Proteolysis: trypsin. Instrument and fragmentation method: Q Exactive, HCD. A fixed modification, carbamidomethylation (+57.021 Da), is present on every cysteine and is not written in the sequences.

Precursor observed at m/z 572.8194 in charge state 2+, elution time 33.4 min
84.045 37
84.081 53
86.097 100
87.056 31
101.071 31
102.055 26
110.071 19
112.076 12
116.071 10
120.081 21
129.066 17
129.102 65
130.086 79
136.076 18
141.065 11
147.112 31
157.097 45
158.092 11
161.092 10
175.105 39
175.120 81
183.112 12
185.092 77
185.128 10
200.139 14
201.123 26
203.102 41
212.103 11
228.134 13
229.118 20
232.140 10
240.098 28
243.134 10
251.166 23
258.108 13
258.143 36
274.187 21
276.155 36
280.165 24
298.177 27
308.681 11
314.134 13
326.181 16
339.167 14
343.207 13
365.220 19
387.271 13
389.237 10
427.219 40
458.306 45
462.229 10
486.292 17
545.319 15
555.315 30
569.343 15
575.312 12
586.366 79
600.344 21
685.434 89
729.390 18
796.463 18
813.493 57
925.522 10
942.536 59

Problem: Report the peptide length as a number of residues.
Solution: 10 residues.

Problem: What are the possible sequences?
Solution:
* TTEQVQAIVR	confident

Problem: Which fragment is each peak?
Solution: 84.045 (immonium E-H2O), 86.097 (immonium L/I), 101.071 (immonium Q), 102.055 (immonium E), 158.092 (y1-NH3+), 175.105 (a2+), 175.120 (y1+), 185.092 (b2-H2O+), 185.128 (internal AI), 200.139 (internal QV-CO), 203.102 (b2+), 228.134 (internal QV), 240.098 (internal EQ-H2O), 258.108 (internal EQ), 274.187 (y2+), 314.134 (b3-H2O+), 387.271 (y3+), 458.306 (y4+), 569.343 (y5-NH3+), 586.366 (y5+), 685.434 (y6+), 796.463 (y7-NH3+), 813.493 (y7+), 942.536 (y8+)

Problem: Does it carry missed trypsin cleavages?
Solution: Zero.

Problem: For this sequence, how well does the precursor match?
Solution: From the calculated m/z, 572.8197, an error of -0.5 ppm follows.

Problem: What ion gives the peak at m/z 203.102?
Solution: The peak at m/z 203.102 is assigned to b2+, which represents the first 2 residues (TT), charge 1+.

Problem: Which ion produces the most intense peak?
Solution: You are looking at immonium L/I at m/z 86.097, which corresponds to the immonium ion of leucine or isoleucine.